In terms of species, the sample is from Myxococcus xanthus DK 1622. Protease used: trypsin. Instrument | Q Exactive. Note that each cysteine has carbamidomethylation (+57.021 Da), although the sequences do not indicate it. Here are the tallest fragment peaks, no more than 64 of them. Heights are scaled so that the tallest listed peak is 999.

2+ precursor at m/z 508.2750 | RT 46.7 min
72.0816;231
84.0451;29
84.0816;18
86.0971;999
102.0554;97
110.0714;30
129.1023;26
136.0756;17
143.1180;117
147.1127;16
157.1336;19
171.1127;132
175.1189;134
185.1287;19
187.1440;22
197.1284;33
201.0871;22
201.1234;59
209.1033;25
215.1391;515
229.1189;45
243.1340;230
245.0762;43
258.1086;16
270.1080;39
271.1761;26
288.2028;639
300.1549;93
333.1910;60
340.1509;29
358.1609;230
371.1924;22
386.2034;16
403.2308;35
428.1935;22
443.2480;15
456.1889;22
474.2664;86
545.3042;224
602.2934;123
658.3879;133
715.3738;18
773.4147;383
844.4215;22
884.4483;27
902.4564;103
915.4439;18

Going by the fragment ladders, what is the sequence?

Neutral precursor mass: 1014.535 Da, from m/z 508.2750 at charge 2+.

y ions read from the C-terminal end; the starting point is water plus a proton (19.018):
y1 175.1189: +156.1011 = R
y2 288.2028: +113.0839 = L/I
y3 403.2308: +115.0280 = D
y4 474.2664: +71.0356 = A
y5 545.3042: +71.0378 = A
y6 658.3879: +113.0837 = L/I
y7 773.4147: +115.0268 = D
y8 902.4564: +129.0417 = E
Subtract the last y ion from the whole peptide (MH+): 113.09 = L/I

b series from the N-terminal end, starting value H+ (1.007):
b2 243.1340: +242.1267 = a gap that may be E + L/I, or K + N (this step gives no order)
b3 358.1609: +115.0269 = D

For the matched peptide, LEDLAADIR, the calculated mass is 1014.535 Da. Note that the steps do not separate L from I.

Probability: 99%
What each peak is: 84.0451 is imm. E-H2O | 86.0971 is imm. L/I | 102.0554 is imm. E | 157.1336 is internal LA-CO | 175.1189 is y1+ | 185.1287 is internal LA | 201.1234 is internal DL-CO | 215.1391 is a2+ | 229.1189 is internal DL | 243.1340 is b2+ | 245.0762 is internal ED | 258.1086 is internal AAD | 271.1761 is y2-NH3+ | 288.2028 is y2+ | 300.1549 is internal DLA | 340.1509 is b3-H2O+ | 358.1609 is b3+ | 371.1924 is internal DLAA | 386.2034 is y3-NH3+ | 403.2308 is y3+ | 474.2664 is y4+ | 545.3042 is y5+ | 658.3879 is y6+ | 773.4147 is y7+ | 884.4483 is y8-H2O+ | 902.4564 is y8+